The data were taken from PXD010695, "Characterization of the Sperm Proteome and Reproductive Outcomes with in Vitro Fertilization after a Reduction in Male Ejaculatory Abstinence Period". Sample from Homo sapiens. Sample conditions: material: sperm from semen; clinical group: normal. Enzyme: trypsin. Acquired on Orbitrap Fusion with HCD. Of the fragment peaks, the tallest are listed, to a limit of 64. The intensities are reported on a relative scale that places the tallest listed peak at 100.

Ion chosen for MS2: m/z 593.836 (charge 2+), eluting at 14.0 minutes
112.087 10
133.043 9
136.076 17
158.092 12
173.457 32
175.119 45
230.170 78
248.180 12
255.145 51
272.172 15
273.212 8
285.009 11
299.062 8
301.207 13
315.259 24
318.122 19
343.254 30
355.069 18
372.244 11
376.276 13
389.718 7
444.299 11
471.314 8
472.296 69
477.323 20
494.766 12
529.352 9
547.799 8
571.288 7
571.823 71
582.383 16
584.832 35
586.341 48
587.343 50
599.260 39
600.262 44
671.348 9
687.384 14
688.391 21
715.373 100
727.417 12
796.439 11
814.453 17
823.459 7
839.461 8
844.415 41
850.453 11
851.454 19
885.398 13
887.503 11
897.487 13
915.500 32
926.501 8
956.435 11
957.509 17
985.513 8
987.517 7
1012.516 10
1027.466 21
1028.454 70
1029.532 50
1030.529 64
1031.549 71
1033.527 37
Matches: {"[+229.1629]-IEPGTSTPR": 0.99}
Molecular formula: C48[13C]4H88N13[15N]O17
Monoisotopic mass: 1185.6556 Da
Bond coverage: 6 of 8
From protein: Ras-specific guanine nucleotide-releasing factor RalGPS2 (RALGPS2, Q86X27)
Species: Homo sapiens
Observed mass: 1185.657 Da
What each peak is: y(1) = 175.119, y(2) = 272.172, y(7) = 715.373, y(8) = 844.415, b(1) = 343.254, b(2) = 472.296, b(5) = 727.417, b(6) = 814.453, b(7) = 915.500, y(1)-17 = 158.092, y(2)-17 = 255.145, b(6)-18 = 796.439, b(7)-18 = 897.487, a(1) = 315.259, a(2) = 444.299, a(7) = 887.503, parent-18^2 = 584.832, immonium R-17 = 112.087, intact tag = 230.170
Another precursor seems to contribute: [+229.1629]-AAVDTYC[+57.0215]R (2+), giving b(2) = 372.244, b(3) = 471.314, b(4) = 586.341, y(4) = 599.260, b(5) = 687.384, b(6) = 850.453